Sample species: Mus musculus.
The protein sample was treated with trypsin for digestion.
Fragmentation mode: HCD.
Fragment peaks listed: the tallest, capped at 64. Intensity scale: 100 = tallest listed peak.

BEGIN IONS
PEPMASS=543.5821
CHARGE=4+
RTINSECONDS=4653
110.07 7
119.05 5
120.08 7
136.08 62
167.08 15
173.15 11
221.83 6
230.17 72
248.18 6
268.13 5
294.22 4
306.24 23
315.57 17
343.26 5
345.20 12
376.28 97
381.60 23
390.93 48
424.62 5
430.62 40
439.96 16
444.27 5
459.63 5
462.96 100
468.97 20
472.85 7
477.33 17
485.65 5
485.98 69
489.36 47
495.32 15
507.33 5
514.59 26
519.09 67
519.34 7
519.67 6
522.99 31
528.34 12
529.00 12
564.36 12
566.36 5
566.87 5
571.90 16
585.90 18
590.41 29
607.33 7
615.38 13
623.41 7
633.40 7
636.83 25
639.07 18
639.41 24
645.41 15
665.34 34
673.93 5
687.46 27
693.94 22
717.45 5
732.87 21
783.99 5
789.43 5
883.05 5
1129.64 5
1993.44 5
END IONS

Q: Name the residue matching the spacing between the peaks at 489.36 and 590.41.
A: Peak-to-peak difference 101.05; matches threonine (T), residue mass 101.05.

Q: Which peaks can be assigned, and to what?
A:
376.28: y1 +K[+229.1629]
489.36: y2 +L
590.41: y3 +T
687.46: y4 +P
294.22: b1²⁺ +[+229.1629]-K[+229.1629]
472.85: b2²⁺ +K[+229.1629]
315.57: b2³⁺
585.90: b4²⁺ +PE
390.93: b4³⁺
439.96: b5³⁺ +F
1129.64: y8-H3PO4
693.94: b6-H3PO4²⁺
519.09: p-H3PO4⁴⁺
120.08: immonium F
230.17: intact tag
519.34: p-H3PO4⁴⁺ iso1

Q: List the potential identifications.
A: [+229.1629]-K[+229.1629]K[+229.1629]PEFS[+79.9663]PTLK[+229.1629], confident

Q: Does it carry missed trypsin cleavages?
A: After K1; 1 in total.

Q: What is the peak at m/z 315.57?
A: The m/z 315.57 peak is b2³⁺, meaning the first 2 residues (KK), charge 3+.

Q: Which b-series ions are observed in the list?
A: b1, b2, b4 and b5.

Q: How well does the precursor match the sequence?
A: Since the calculated m/z is 543.5807, the error works out to +2.5 ppm.